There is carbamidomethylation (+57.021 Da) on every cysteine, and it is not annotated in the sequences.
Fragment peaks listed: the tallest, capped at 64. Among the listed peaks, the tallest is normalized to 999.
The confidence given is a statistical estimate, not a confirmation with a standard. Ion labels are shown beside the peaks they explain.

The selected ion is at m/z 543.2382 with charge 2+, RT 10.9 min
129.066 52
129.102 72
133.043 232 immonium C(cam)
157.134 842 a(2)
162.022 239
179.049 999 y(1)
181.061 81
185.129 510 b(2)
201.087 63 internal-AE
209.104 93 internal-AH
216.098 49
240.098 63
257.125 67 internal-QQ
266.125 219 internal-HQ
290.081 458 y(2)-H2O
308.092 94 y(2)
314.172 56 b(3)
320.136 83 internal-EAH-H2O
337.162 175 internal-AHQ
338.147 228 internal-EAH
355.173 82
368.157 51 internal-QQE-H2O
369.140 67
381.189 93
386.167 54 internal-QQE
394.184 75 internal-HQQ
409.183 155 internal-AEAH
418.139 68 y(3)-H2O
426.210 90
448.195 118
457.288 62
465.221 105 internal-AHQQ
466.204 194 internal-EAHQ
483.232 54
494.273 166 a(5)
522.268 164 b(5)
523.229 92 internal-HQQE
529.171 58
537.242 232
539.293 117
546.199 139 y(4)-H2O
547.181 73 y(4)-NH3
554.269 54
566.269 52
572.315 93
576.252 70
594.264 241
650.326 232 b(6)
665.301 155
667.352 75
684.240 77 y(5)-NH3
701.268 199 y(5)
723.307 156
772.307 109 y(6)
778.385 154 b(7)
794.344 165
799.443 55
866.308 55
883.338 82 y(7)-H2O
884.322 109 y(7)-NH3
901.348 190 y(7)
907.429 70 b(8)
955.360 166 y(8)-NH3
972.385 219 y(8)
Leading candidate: LAEAHQQEC (very high, 99%)
Mods: only the fixed ones
Formula: C43H68N14O17S
Error: +1.0 ppm
Explained intensity: 72%
Stretches of unproven order: none

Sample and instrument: The specimen is from Homo sapiens. Conditions of this sample: clinical group: histologically normal; time: adult; material: monocytes; extract: basic reversed-phase peptide fractionation; method: basic reversed-phase fractionation, LTQ Orbitrap Elite; fraction: 07. Note that fragmentation was by HCD.